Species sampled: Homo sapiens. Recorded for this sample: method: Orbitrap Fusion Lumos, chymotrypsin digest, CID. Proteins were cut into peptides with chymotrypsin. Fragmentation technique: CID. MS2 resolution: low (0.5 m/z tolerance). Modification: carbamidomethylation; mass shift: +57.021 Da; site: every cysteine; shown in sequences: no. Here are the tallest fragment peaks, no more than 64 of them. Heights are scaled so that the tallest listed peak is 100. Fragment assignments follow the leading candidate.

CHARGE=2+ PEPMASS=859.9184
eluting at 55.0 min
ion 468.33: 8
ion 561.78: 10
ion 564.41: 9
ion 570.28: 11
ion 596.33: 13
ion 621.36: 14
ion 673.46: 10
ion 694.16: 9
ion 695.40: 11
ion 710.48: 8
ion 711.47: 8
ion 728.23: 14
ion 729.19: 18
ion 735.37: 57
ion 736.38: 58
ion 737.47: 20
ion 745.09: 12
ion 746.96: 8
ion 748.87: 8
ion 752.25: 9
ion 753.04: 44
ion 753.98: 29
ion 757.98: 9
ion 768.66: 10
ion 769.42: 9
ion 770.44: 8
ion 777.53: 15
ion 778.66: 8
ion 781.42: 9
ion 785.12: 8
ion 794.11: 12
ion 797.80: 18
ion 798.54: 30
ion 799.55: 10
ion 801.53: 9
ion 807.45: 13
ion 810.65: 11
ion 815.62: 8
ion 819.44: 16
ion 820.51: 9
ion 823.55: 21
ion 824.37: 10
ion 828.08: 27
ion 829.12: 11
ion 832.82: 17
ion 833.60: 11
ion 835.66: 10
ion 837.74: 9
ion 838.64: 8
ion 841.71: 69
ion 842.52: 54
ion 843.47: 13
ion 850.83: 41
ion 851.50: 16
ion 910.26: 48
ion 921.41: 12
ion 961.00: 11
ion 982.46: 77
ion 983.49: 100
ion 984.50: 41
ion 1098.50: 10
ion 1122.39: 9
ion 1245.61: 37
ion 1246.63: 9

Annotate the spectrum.
621.36 [y5]; 736.38 [y6]; 807.45 [y7]; 921.41 [y8]; 1245.61 [y11]; 810.65 [y14++]; 798.54 [b7]; 983.49 [b9]; 1098.50 [b10]; 748.87 [b13++]; 781.42 [b7-NH3]; 850.83 [parent-H2O++]; 737.47 [y6 iso1]; 799.55 [b7 iso1]; 984.50 [b9 iso1]; 1246.63 [y11 iso1]

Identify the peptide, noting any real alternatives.
#1 VLNM(ox)PNLNADQRNGF 99%